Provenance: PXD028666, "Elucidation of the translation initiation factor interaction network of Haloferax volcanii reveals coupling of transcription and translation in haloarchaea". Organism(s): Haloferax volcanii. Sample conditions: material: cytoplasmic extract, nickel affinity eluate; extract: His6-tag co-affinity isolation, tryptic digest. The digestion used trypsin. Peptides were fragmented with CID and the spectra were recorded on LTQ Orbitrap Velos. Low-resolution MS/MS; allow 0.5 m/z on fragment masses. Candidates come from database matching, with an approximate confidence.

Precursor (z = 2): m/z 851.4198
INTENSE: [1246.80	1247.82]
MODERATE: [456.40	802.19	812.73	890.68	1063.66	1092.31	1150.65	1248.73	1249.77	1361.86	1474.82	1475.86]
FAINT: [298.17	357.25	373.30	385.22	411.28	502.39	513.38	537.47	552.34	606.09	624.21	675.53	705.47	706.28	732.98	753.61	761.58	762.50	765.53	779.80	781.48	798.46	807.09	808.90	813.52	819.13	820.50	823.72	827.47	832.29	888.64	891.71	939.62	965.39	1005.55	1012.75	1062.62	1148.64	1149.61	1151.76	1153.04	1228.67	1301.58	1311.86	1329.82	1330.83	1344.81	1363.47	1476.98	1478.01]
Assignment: VKLDPSGDESTAEPTR
Confidence: confident
Elemental formula: C70H116N20O29; Calculated mass: 1700.8217 Da; Precursor error: +2.0 ppm; Share of listed intensity explained: 56%; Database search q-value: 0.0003; Source protein: Molybdopterin molybdotransferase MoeA (JK351_15670, A0A8T5C3K3); Measured neutral mass: 1700.825 Da
Annotated peaks: 373.30 [y3], 456.40 [b4], 502.39 [y4], 624.21 [y12 2+], 761.58 [y7], 802.19 [y15 2+], 812.73 [b8], 890.68 [y8], 891.71 [y8 13C], 1005.55 [y9], 1062.62 [y10], 1149.61 [y11], 1228.67 [y12-H2O], 1246.80 [y12], 1247.82 [y12 13C], 1311.86 [b13-H2O], 1329.82 [b13], 1344.81 [y13-NH3], 1361.86 [y13], 1474.82 [y14], 1475.86 [y14 13C]